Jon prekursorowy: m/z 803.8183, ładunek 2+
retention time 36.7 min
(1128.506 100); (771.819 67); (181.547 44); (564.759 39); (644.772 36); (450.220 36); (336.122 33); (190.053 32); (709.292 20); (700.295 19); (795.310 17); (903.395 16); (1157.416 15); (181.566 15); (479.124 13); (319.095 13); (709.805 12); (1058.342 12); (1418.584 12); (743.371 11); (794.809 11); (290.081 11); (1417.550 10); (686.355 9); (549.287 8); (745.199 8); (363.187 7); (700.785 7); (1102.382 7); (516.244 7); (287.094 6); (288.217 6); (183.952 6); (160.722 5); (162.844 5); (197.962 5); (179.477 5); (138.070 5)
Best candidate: (ac)-M(ox)EC(cam)PQC(cam)GHVSSEK
How sure: secure
Modified residues: acetylation on the N-terminus, oxidation on M1, carbamidomethylation on C3 and carbamidomethylation on C6
Precursor mass error: -0.1 ppm
Cleavages seen: 9 of 12
Protein's organism: Mus musculus
Observed mass: 1605.622 Da
Interpreted peaks: 190.053 b1, 290.081 int. EC(cam), 319.095 b2, 363.187 y3, 450.220 y4, 479.124 b3, 549.287 y5, 564.759 y10^2, 644.772 y11^2, 686.355 y6, 700.295 y12-18^2, 700.785 y12-17^2, 709.292 y12^2, 743.371 y7, 771.819 precursor-64^2, 794.809 precursor-18^2, 795.310 precursor-17^2, 903.395 y8, 1058.342 b8, 1128.506 y10, 1157.416 b9

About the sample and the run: Organism: Mus musculus. Immortalized mouse bone-marrow-derived macrophages were stimulated with hexa-acylated Kdo2-lipid A or tetra-acylated lipid IVa extracellularly, by transfection, or by Pam3CSK4 priming followed by transfection (non-canonical inflammasome stimulation), and profiled by label-free proteomics. These runs are a pilot comparing acyloxyacyl hydrolase (AOAH) knockout and wild-type macrophages under double stimulation with Kdo2-lipid A. Sample details: strain: immortalized bone-marrow-derived macrophages (iBMDM); material: cells; genotype: wild type; treatment: Pam3CSK4 priming then transfected Kdo2-lipid A (double stimulation); time: 6 h priming then 24 h transfection. Proteins were subjected to digestion with trypsin. Acquisition details: instrument LTQ Orbitrap Elite, fragmentation HCD.